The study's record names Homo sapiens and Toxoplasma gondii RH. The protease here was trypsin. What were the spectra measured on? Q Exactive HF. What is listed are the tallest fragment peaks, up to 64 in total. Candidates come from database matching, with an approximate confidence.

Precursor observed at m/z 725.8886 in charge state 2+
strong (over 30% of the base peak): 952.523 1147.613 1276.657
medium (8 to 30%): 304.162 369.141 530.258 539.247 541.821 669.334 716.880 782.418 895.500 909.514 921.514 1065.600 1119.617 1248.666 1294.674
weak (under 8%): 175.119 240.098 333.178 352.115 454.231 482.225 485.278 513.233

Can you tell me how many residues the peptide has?
Its length is 12 residues.

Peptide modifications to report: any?
Yes. Modification entry: cyclisation to pyroglutamate on the N-terminus.

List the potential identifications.
[-17.0265]-QQELGLLRPEER (very strong)

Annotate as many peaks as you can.
175.119,y1
304.162,y2
530.258,y4
485.278,y8++
541.821,y9++
240.098,b2
369.141,b3
482.225,b4
539.247,b5
921.514,b8
1147.613,b10
1276.657,b11
513.233,y4-NH3
669.334,y5-NH3
782.418,y6-NH3
895.500,y7-NH3
952.523,y8-NH3
1065.600,y9-NH3
352.115,b3-NH3
454.231,a4
1119.617,a10
1248.666,a11
716.880,precursor-H2O++

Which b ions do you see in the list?
b2, b3, b4, b5, b8, b10 and b11.

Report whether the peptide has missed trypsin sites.
Count: 0.